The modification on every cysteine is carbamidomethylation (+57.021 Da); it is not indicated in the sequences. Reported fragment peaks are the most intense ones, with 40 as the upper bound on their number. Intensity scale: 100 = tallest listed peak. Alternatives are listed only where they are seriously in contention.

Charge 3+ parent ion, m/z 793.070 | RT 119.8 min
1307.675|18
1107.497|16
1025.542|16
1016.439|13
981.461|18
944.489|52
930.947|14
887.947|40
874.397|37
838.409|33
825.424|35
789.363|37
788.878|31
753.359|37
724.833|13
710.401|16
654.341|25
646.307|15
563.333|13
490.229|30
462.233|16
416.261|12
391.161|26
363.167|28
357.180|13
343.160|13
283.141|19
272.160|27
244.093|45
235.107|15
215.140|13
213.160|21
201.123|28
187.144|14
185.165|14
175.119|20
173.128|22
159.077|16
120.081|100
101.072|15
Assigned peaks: 120.08: imm(F); 944.49: y17 2+; 244.09: b3; 887.95: y16 2+; 753.36: y13 2+; 874.40: y7-H2O; 838.41: y15 2+; 788.88: y14 2+; 490.23: b5; 201.12: internal LS; 363.17: a4; 391.16: b4; 173.13: internal LS-CO; 213.16: internal VI; 175.12: y1; 462.23: a5; 1107.50: y9; 101.07: a2; 185.17: internal VI-CO; 357.18: internal AGLD
ID: GADFVIVVAGLDLSQETEDKDR
Match probability: 90%
Calculated mass: 2376.1809 Da; Intensity explained: 63%; Order taken from the database: G1-D3, G10-L13, S14-D21

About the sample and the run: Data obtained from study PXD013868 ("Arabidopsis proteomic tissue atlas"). In terms of species, the sample is from Arabidopsis thaliana. Sample details: strain: Columbia-0; genotype: wild type. Digestion of the proteins employed trypsin. Spectra were recorded on Q Exactive HF using HCD fragmentation.